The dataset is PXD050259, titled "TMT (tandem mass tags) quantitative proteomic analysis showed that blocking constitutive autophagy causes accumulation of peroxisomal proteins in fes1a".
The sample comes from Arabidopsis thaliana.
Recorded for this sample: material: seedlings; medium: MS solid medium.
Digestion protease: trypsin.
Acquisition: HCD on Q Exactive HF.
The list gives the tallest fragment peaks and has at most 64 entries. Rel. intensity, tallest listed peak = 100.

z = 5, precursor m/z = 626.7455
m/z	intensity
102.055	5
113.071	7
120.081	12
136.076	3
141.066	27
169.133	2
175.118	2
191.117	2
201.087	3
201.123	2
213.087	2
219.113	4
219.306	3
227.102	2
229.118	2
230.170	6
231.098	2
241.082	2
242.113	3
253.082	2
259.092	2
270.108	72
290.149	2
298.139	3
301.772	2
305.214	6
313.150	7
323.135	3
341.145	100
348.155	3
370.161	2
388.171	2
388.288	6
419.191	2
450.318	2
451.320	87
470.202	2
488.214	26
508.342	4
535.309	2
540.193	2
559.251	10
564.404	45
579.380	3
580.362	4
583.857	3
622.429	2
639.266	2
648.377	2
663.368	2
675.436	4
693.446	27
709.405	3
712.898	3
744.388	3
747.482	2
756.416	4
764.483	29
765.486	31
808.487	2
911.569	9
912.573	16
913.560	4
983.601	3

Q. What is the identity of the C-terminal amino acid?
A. Lysine [K].

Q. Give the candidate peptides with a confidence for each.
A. [TMTpro]-TEQAK[TMTpro]EESPVEEAVSVVEEK[TMTpro] (99%)

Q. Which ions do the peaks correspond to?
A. 102.055 -> imm E, 305.214 -> tag ion, 451.320 -> y1, 535.309 -> b2, 580.362 -> y2, 583.857 -> b5^2, 648.377 -> b6^2, 663.368 -> b3, 709.405 -> y3, 712.898 -> b7^2, 756.416 -> b8^2, 808.487 -> y4

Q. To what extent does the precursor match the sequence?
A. Referenced to the computed m/z of 626.7455, the error is 0.0 ppm.